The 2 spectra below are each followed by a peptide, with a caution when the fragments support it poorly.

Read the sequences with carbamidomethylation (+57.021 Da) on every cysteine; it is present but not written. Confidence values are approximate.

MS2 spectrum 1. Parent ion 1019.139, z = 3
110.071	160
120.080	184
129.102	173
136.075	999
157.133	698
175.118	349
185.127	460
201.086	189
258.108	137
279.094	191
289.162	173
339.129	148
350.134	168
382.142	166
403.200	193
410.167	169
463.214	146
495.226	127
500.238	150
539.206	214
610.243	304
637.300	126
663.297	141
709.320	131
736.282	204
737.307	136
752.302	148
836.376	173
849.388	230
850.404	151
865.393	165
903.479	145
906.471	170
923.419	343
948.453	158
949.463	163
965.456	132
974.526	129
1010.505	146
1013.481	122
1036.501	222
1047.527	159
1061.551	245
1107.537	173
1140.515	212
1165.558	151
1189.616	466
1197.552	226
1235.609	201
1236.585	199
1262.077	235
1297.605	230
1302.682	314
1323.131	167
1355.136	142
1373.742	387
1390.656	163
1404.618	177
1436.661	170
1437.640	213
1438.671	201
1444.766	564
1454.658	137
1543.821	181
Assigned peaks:
| m/z | ion |
|---|---|
| 136.075 | imm(Y) |
| 157.133 | a2 |
| 185.127 | b2 |
| 175.118 | y1 |
| 849.388 | y7 |
| 1437.640 | y13 |
| 1140.515 | y20^2+ |
| 1235.609 | y11 |
| 403.200 | y3 |
| 289.162 | y2 |
| 350.134 | internal YDA |
| 949.463 | y8 M+1 |
| 110.071 | imm(H) |
| 1047.527 | y9 |
| 948.453 | y8 |
| 463.214 | b4 |
| 663.297 | b6 |
Likeliest peptide: ALYDAELSQM(ox)Q(deam)THISDTSVVLSMDNNR [tentative]; else ALYDAELSQ(deam)M(ox)QTHISDTSVVLSMDNNR [speculative]
Localization is not certain.

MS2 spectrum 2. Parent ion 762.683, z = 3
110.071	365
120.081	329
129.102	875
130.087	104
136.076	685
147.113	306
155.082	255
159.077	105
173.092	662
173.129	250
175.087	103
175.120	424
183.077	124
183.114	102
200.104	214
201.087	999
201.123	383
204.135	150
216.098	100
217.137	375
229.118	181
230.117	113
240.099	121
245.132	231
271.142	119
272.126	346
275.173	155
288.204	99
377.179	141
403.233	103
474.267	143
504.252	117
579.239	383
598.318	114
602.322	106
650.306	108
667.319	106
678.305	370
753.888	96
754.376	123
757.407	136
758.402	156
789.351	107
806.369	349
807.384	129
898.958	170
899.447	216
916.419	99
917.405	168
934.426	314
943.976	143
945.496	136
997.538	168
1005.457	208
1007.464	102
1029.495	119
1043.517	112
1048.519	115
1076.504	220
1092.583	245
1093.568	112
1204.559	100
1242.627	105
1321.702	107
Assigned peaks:
| m/z | ion |
|---|---|
| 136.076 | imm(Y) |
| 175.120 | y1 |
| 579.239 | y5 |
| 217.137 | a2 |
| 678.305 | y6 |
| 806.369 | y7 |
| 934.426 | y8 |
| 245.132 | b2 |
| 1076.504 | y10 |
| 1005.457 | y9 |
| 917.405 | y8-17 |
| 377.179 | y3 |
| 271.142 | internal AQA |
| 504.252 | b5 |
| 789.351 | y7-17 |
| 667.319 | b6 |
| 1204.559 | y11 |
| 916.419 | y8-18 |
Likeliest peptide: MLSTAYEQSAQAAQQVSDS(fo)SR [tentative]; else MLSTAYEQSAQAAQQVSDSS(fo)R [tentative]
Localization is not certain.

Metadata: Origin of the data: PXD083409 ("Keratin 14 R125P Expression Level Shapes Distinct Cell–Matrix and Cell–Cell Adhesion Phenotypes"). Material from Homo sapiens was analysed. Sample conditions: material: integrin adhesion complexes from keratinocytes; time: 72 h culture; extract: DTBP-crosslinked integrin adhesion complex isolation, in-gel trypsin digestion. The peptides result from digestion with trypsin. The instrument used was Q Exactive HF.